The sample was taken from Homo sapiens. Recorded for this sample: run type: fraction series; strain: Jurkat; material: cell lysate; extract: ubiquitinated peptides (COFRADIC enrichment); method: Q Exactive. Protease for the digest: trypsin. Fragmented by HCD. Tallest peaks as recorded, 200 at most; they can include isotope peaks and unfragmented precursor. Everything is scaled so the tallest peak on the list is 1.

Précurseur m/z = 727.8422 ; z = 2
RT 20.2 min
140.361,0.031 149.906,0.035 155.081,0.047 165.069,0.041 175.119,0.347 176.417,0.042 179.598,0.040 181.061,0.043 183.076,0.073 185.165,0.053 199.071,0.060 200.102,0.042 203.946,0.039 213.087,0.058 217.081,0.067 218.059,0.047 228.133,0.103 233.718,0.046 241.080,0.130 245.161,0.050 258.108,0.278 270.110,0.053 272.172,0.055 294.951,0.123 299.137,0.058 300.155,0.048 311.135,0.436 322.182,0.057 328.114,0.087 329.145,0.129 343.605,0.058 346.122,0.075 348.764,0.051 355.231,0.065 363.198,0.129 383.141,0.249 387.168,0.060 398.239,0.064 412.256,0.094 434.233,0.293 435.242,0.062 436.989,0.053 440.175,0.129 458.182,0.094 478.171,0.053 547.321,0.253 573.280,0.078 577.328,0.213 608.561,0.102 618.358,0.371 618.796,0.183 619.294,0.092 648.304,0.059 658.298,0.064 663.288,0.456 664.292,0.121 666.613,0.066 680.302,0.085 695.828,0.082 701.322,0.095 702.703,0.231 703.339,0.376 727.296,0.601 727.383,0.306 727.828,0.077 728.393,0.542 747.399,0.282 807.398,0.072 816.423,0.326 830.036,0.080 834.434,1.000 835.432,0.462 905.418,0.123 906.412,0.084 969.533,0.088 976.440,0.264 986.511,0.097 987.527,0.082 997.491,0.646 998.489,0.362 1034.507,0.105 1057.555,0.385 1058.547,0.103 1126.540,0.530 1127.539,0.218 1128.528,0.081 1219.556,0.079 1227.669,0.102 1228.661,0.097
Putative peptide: EAQQ(+0.98)YSEALASTR
Assignment confidence: 0.99
Alternative assignments: none found
Modified residues: deamidation on Q4
Theoretical neutral mass: 1453.6685 Da
Intensity explained: 47%
Species: Homo sapiens
Ion assignments: 175.12 is y1 | 183.08 is b2-H2O | 199.07 is SE-H2O internal | 200.10 is AQ internal | 217.08 is SE internal | 258.11 is QQ(+0.98) internal | 311.14 is b3-H2O | 329.15 is b3 | 363.20 is y3 | 434.23 is y4 | 440.18 is b4-H2O | 458.18 is b4 | 547.32 is y5 | 618.36 is y6 | 618.80 is y11-H2O++ | 619.29 is y11-H2O++ isotope | 747.40 is y7 | 816.42 is y8-H2O | 834.43 is y8 | 835.43 is y8 isotope | 997.49 is y9 | 998.49 is y9 isotope | 1126.54 is y10 | 1127.54 is y10 isotope